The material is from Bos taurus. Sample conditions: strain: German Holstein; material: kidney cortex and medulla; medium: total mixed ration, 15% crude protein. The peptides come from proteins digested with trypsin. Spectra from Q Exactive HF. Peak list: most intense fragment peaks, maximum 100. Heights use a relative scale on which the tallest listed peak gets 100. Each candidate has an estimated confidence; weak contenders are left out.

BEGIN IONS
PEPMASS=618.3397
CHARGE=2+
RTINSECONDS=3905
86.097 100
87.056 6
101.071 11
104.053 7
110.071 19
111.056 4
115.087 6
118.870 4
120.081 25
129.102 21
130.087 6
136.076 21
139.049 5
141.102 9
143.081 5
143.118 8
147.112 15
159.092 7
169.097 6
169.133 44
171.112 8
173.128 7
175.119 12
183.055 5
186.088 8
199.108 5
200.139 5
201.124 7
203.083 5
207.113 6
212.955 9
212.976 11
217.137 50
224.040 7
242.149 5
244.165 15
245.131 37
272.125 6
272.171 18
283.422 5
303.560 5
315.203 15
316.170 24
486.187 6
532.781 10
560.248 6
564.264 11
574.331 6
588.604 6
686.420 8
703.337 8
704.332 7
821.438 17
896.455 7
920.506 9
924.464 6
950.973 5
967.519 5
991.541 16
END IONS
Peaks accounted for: 86.097 imm. L/I | 104.053 imm. M | 129.102 y1-H2O | 130.087 y1-NH3 | 136.076 imm. Y | 141.102 internal AP-CO | 143.118 internal AV-CO | 147.112 y1 | 169.097 internal AP | 171.112 internal AV | 173.128 internal VT-CO | 201.124 internal VT | 203.083 internal MA | 217.137 a2 | 244.165 y2 | 245.131 b2 | 315.203 y3 | 316.170 b3 | 821.438 y7 | 920.506 y8 | 991.541 y9
Proposed peptides:
  LMAVTEYIAPK (almost certain, 99%)
Chemical formula: C57H94N12O16S
Precursor mass error: +1.4 ppm
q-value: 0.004
From protein: Large ribosomal subunit protein uL10m (MRPL10, Q3MHY7)
Taxon: Bos taurus
Observed mass: 1234.665 Da